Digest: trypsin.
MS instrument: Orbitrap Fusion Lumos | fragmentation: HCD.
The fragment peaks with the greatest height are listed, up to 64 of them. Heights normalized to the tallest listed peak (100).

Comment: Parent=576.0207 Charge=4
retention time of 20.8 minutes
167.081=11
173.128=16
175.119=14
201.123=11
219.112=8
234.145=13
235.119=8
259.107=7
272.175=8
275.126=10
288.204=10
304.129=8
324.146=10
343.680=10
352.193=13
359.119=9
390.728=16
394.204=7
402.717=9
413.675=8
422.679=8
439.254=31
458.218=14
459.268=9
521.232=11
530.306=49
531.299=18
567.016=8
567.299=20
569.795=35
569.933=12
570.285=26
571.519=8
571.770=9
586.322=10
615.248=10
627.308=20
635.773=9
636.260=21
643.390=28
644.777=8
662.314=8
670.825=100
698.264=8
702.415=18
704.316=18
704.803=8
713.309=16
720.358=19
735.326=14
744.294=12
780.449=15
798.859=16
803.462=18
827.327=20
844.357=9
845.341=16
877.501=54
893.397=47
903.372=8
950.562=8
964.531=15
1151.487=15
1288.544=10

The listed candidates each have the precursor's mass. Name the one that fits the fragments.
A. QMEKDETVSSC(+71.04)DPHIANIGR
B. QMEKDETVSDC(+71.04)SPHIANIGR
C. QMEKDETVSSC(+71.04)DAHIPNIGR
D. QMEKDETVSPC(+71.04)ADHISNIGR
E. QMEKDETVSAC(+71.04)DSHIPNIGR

B = QMEKDETVSDC(+71.04)SPHIANIGR. Ion types: b and y; matched: 11 for A, 13 for B, 7 for C, 5 for D and 6 for E.

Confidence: probable
Peaks accounted for:
173.128  internal TV-CO
175.119  y1
201.123  internal TV
235.119  internal PH
390.728  y7++
422.679  b7-H2O++
439.254  y8++
459.268  y4
530.306  y5
569.795  y10++
571.519  parent-H2O++++
571.770  parent-NH3++++
615.248  b5-NH3
627.308  y11++
643.390  y6
662.314  y12-NH3++
670.825  y12++
720.358  y13++
744.294  b6-NH3
780.449  y7
844.357  b7-H2O
845.341  b7-NH3
877.501  y8
964.531  y9